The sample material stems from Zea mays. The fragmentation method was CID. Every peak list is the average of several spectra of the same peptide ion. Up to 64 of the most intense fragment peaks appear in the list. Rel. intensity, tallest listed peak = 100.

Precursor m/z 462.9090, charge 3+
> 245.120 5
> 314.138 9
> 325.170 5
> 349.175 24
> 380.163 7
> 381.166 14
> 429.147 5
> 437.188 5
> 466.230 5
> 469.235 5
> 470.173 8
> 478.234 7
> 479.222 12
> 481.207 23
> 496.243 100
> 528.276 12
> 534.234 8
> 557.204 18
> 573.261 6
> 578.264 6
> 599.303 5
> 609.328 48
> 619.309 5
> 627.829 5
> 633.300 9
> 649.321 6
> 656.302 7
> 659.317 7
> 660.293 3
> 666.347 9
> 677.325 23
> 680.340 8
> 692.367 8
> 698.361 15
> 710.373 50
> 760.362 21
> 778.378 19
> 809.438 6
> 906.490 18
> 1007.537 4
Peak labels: y2-NH3+ (245.120), y3+ (349.175), b4+ (380.163), y4-H2O+ (478.234), y4-NH3+ (479.222), b5+ (481.207), y4+ (496.243), b6+ (578.264), y5+ (609.328), y12-H2O++ (627.829), b7-H2O+ (659.317), b7-NH3+ (660.293), b7+ (677.325), y6-H2O+ (692.367), y6+ (710.373), b8-H2O+ (760.362), b8+ (778.378), y7+ (809.438), y8+ (906.490), y9+ (1007.537)
Proposed sequence: NAGHTPVTIFSSR
Estimated confidence: very high, 99%
Elemental formula: C60H95N19O19; Matched intensity: 71%; Stretches of unproven order: N1-H4, S11-R13